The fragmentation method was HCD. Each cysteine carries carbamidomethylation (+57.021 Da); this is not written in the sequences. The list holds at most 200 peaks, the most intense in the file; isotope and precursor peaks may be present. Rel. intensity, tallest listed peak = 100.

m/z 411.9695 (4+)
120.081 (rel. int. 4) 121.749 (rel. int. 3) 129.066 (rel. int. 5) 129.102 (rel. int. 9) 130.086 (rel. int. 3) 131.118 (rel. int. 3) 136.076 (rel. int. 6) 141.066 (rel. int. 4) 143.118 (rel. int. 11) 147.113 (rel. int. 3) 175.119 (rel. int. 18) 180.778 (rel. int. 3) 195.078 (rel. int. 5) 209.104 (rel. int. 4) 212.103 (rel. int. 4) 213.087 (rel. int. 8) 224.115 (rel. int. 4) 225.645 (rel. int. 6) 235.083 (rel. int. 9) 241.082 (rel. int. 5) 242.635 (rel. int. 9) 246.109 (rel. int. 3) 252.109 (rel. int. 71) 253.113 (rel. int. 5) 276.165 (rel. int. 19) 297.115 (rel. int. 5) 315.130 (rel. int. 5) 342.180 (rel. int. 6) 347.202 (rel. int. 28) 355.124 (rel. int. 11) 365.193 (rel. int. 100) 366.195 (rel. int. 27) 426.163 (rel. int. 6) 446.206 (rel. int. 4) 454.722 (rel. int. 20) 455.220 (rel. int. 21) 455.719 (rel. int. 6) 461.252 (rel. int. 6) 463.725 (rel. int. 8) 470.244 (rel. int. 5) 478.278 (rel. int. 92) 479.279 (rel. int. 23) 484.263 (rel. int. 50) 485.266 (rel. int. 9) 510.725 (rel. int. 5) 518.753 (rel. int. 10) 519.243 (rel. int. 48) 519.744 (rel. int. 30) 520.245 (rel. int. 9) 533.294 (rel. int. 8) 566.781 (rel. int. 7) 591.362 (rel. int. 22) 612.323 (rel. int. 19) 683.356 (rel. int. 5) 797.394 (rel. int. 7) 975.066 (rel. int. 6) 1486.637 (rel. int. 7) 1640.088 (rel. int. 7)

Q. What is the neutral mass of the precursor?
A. Take the m/z, subtract 1.00728, multiply what remains by 4, and you get 1643.849 Da.

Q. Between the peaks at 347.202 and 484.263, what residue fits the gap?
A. The spacing of 137.061 matches histidine (H), whose residue mass is 137.059.

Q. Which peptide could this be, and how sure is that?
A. NHIILQENAQHATR 0.99

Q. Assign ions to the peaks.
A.
b3 365.193
b4 478.278
b2 252.109
y4 484.263
y9-NH3++ 519.243
y9-NH3++ isotope 519.744
y3 347.202
b3 isotope 366.195
b4 isotope 479.279
b5 591.362
y8-H2O++ isotope 455.220
y8-H2O++ 454.722
y2 276.165
y5 612.323
y1 175.119
y9-H2O++ 518.753
b2-NH3 235.083
y4 isotope 485.266
y9-NH3++ 2nd isotope 520.245
y4++ 242.635
y8++ 463.725
y7 797.394
b4-NH3 461.252
y6++ 342.180
y8-H2O++ 2nd isotope 455.719
b2 isotope 253.113
y6 683.356
internal-ENA 315.130
internal-HA 209.104
a2 224.115

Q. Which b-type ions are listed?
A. b2, b3, b4 and b5.

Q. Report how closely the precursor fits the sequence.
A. The calculated value is m/z 411.9696, and the resulting error is -0.2 ppm.